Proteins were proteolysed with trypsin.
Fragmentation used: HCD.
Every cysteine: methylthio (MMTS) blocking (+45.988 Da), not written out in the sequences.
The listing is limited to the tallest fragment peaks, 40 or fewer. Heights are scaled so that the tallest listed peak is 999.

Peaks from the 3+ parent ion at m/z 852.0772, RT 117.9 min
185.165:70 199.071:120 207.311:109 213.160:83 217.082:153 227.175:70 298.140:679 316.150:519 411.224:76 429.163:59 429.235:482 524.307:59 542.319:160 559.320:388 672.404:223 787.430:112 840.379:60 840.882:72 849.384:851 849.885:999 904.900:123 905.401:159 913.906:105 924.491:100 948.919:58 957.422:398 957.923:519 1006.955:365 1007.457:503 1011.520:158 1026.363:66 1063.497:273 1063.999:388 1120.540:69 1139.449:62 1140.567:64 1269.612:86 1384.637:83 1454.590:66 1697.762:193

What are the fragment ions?
185.165 VI-CO internal; 199.071 b2-H2O; 213.160 VI internal; 217.082 b2; 227.175 II internal; 298.140 b3-H2O; 316.150 b3; 411.224 b4-H2O; 429.163 PSED internal; 429.235 b4; 524.307 b5-H2O; 542.319 b5; 559.320 y5; 672.404 y6; 787.430 y7; 840.379 y15-H2O++; 840.882 y15-H2O++ iso1; 849.384 y15++; 849.885 y15++ iso1; 904.900 y16-H2O++; 905.401 y16-H2O++ iso1; 913.906 y16++; 924.491 y8; 957.422 y17++; 957.923 y17++ iso1; 1006.955 y18++; 1007.457 y18++ iso1; 1011.520 y9; 1063.497 y19++; 1063.999 y19++ iso1; 1140.567 y10; 1269.612 y11; 1384.637 y12; 1697.762 y15

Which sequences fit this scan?
  DTVIIVSEPSEDEESHDLPSVTR: almost certain

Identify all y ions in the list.
y5, y6, y7, y8, y9, y10, y11, y12, y15, y16, y17, y18 and y19.

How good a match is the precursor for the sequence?
The calculated m/z comes out at 852.0767, for an error of +0.6 ppm.

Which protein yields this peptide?
SWI/SNF-related matrix-associated actin-dependent regulator of chromatin subfamily A containing DEAD/H box 1 (Smarcad1, Q04692), residues 118 to 140.

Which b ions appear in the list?
b2, b3, b4 and b5.